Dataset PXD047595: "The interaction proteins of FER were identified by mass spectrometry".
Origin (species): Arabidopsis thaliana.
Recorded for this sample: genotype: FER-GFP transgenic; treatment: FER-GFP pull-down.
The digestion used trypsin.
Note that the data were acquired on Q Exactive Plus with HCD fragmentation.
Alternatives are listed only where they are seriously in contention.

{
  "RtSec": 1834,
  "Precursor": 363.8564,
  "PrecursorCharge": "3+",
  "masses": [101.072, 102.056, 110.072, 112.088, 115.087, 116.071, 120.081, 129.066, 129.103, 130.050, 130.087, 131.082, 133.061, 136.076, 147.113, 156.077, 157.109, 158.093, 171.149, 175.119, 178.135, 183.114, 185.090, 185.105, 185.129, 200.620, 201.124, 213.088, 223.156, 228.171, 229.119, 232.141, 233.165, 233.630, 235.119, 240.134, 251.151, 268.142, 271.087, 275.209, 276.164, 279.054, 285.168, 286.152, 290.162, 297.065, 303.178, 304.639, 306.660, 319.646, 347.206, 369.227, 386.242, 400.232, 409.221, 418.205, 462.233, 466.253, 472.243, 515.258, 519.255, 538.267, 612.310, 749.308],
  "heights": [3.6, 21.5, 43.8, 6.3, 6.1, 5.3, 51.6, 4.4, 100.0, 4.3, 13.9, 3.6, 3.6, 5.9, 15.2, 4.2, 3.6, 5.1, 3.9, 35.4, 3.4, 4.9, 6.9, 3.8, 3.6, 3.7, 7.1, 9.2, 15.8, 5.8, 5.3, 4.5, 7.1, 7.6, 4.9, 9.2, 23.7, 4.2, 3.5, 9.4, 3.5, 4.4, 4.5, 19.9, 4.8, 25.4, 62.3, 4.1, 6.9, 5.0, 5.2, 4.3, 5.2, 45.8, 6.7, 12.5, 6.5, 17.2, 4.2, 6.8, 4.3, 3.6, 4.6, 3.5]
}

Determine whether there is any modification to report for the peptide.
No modifications to list.

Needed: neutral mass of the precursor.
1088.547 Da, i.e. (m/z − 1.00728) × 3.

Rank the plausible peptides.
- VKLDDTDQR | very high, 99%

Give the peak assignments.
303.178 is y2; 175.119 is y1; 286.152 is y2-17; 418.205 is y3; 112.088 is imm(R-17); 228.171 is b2; 158.093 is y1-17; 285.168 is y2-18; 519.255 is y4; 157.109 is y1-18; 101.072 is imm(Q); 749.308 is y6

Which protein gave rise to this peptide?
Proline--tRNA ligase, chloroplastic/mitochondrial (OVA6, Q9FYR6), residues 382 to 390 (other genes whose proteins hold it: 1).

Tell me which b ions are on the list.
b2.

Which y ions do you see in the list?
y1, y2, y3, y4 and y6.